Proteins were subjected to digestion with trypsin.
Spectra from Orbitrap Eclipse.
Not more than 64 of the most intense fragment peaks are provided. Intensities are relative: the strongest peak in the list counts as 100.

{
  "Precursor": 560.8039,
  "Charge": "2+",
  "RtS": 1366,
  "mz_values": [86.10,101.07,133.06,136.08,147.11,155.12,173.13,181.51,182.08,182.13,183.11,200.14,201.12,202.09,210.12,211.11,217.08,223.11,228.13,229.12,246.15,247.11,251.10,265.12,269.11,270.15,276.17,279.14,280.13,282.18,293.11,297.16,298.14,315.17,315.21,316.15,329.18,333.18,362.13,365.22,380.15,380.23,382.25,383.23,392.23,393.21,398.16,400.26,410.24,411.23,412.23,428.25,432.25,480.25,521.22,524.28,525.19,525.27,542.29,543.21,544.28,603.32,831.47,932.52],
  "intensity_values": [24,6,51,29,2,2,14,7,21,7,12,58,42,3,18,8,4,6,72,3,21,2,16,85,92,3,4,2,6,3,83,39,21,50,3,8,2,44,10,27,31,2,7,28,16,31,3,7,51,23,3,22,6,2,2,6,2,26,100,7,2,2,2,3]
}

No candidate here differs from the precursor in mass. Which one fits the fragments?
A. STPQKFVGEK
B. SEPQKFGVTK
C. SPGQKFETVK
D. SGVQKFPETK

A, which is STPQKFVGEK. b and y ions that find a matching peak: 5 for A, 3 for B, 1 for C and 1 for D.

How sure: 0.90
Fragment annotation: 101.07 = immonium Q, 147.11 = y1, 315.17 = y3-H2O, 316.15 = y3-NH3, 333.18 = y3, 432.25 = y4, 524.28 = b5-H2O, 525.27 = b5-NH3, 542.29 = b5, 932.52 = y8